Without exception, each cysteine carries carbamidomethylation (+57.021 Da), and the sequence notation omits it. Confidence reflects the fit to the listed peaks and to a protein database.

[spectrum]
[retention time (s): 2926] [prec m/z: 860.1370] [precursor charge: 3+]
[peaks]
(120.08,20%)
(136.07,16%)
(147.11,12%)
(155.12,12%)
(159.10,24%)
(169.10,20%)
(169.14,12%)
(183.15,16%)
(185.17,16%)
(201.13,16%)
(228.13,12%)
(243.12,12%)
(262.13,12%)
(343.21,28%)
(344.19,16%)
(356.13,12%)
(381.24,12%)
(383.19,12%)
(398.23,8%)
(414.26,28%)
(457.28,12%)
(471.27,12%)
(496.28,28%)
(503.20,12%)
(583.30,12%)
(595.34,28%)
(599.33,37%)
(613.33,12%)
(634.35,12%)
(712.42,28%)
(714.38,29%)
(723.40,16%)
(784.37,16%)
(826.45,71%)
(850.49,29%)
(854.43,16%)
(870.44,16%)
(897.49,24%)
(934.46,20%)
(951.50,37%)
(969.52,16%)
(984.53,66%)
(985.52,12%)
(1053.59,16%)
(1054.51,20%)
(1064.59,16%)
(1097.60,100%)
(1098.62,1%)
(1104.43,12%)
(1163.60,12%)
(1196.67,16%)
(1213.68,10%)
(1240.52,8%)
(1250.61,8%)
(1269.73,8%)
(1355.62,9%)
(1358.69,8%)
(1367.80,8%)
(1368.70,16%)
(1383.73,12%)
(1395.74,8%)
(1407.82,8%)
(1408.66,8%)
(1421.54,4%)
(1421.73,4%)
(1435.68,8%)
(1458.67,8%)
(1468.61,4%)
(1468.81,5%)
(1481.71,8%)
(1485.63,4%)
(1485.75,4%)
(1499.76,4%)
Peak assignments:
- y3, 343.21
- y6, 599.33
- y7, 712.42
- y8, 826.45
- y9, 897.49
- y10, 984.53
- y11, 1097.60
- y12, 1196.67
- y21(2+), 1098.62
- b4, 383.19
- b5, 496.28
- b6, 595.34
- b7, 723.40
- b9, 951.50
- b10, 1064.59
- LS internal, 201.13
- imm. F, 120.08
Putative peptide: VDPALVQEVIFGNVLSANLGQAPAR (confidence 99%)
Chemical formula: C115H188N32O35; Precursor mass error: -0.9 ppm; Explained intensity: 44%; Backbone bonds with an ion: 14 of 24; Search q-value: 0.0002; Neutral mass: 2577.389 Da

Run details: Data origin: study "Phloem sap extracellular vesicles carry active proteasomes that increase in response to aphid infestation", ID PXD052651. The analysed material came from Cucumis melo var. momordica. Digestion of the proteins employed trypsin. The instrument was TripleTOF 5600.